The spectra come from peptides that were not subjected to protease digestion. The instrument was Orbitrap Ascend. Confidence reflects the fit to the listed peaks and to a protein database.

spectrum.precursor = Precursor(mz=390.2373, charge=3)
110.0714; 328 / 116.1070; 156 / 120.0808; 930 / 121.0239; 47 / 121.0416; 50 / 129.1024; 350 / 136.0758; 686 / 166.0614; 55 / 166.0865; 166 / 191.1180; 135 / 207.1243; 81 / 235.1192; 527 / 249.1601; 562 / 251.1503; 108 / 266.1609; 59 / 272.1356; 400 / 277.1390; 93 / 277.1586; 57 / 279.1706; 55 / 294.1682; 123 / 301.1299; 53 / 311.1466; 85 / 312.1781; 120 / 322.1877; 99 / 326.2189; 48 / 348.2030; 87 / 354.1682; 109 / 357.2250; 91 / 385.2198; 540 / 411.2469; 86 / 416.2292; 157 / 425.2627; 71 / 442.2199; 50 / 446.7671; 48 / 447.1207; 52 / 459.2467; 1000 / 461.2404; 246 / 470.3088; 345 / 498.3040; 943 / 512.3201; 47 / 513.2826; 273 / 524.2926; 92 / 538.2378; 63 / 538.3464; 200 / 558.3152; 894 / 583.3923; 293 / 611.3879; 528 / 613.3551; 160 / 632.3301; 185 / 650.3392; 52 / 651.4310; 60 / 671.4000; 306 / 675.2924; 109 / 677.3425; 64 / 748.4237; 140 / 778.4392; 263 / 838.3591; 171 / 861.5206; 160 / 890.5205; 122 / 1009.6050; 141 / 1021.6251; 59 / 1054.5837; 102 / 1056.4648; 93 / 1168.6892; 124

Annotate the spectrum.
110.07 [Imm-H], 120.08 [Imm-F], 166.09 [y1], 272.14 [b2], 294.17 [internal HR], 322.19 [y2], 357.23 [a3], 385.22 [b3], 442.22 [y3-NH3], 459.25 [y3], 470.31 [a4], 498.30 [b4], 558.32 [y4], 583.39 [a5], 611.39 [b5], 671.40 [y5], 1168.69 [parent]

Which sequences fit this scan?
{"RDLLLVHRF": "99%"}
Likely co-fragmented peptide: IYIKHPHLF, charge 3, m/z 389.89; its peaks: 279.17 [y2], 416.23 [y3], 513.28 [y4], 650.34 [y5], 778.44 [y6], 1054.58 [y8]